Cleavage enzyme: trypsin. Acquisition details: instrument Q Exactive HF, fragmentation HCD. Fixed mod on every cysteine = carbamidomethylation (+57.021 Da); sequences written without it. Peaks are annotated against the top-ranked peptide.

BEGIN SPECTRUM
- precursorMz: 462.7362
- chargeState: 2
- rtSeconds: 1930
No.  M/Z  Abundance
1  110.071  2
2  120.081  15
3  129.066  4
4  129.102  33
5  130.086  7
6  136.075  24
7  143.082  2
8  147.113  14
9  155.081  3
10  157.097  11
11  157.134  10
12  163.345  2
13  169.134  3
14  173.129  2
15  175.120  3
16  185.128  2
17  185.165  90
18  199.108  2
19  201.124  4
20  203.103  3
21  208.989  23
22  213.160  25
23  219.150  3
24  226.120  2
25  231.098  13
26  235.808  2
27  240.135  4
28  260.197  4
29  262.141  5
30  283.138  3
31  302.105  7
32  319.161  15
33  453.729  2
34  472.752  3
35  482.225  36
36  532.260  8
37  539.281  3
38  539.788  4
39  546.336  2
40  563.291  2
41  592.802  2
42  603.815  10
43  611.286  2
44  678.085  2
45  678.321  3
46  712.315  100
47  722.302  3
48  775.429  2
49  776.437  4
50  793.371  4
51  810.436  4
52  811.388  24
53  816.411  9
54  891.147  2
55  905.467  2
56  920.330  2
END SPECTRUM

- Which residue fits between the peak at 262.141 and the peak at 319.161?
  For a gap of 57.020, the match is glycine (G), with residue mass 57.021.

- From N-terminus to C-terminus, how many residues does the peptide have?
  The peptide is 8 residues long.

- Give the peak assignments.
  147.113 (y1+), 262.141 (y2+), 319.161 (y3+), 482.225 (y4+), 712.315 (y6+), 811.388 (y7+), 213.160 (b2+), 129.102 (y1-H2O+), 130.086 (y1-NH3+), 793.371 (y7-H2O+), 185.165 (a2+), 453.729 (parent-H2O++), 173.129 (int. VT-CO), 201.124 (int. VT), 203.103 (int. TE-CO), 231.098 (int. TE), 136.075 (imm(Y))

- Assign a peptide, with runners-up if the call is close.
  * IVTEYGDK	99%